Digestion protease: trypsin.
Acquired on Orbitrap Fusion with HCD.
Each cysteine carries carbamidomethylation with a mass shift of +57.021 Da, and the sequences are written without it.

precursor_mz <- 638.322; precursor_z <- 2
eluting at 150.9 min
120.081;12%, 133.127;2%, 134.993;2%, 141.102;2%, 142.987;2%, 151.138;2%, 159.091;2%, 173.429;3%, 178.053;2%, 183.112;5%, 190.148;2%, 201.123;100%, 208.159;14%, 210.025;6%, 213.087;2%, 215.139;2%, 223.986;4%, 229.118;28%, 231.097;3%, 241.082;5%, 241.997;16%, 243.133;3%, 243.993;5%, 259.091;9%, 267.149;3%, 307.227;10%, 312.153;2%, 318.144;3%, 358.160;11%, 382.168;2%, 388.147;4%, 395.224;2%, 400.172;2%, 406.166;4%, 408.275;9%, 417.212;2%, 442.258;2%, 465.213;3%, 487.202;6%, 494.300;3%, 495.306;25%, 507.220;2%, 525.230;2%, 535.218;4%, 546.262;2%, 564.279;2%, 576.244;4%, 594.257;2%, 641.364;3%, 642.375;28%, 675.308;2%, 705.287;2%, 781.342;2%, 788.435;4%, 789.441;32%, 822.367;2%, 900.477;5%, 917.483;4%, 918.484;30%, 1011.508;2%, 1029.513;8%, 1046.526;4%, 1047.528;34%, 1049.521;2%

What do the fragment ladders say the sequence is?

Precursor record: m/z 638.322 | charge 2+ | neutral mass 1274.629 Da.

y series, read from the C-terminus, beginning at water plus a proton (19.018):
y1 151.138: +132.120 = K(+4.03)
y2 208.159: +57.021 = G
y3 307.227: +99.068 = V
y4 408.275: +101.048 = T
y5 495.306: +87.031 = S
y6 642.375: +147.069 = F
y7 789.441: +147.066 = F
y8 918.484: +129.043 = E
y9 1047.528: +129.044 = E
Gap between the last y ion and the whole peptide (MH+): 228.11 = a gap that could be D + L/I, or E + V, or M + P

b ions: N-terminus first, starting mass one proton (1.007):
b2 229.118: +228.111 = a gap that could be D + L/I, or E + V, or M + P
b3 358.160: +129.042 = E
b4 487.202: +129.042 = E
b6 781.342: +294.140 = maybe F + F

Partial sequence: <228.111>EEFFSTVGK[+4.0251].

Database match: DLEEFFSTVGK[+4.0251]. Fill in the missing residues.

DL accounts for the 228.111 gap (calc. 228.111).
Whole peptide: calculated 1274.633 Da, measured 1274.629.

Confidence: very strong, 99%
Labelled peaks:
a2 201.123
y9 1047.528
y7 789.441
y8 918.484
y6 642.375
b2 229.118
y5 495.306
y2 208.159
immonium F 120.081
b3 358.160
y3 307.227
y4 408.275
internal EE 259.091
y9-H2O 1029.513
b4 487.202
internal EE-H2O 241.082
y8-H2O 900.477
internal EE-CO 231.097
internal LE 243.133
y2-H2O 190.148
y1-H2O 133.127
internal LE-CO 215.139
y7(2+) 395.224
b6 781.342
y1 151.138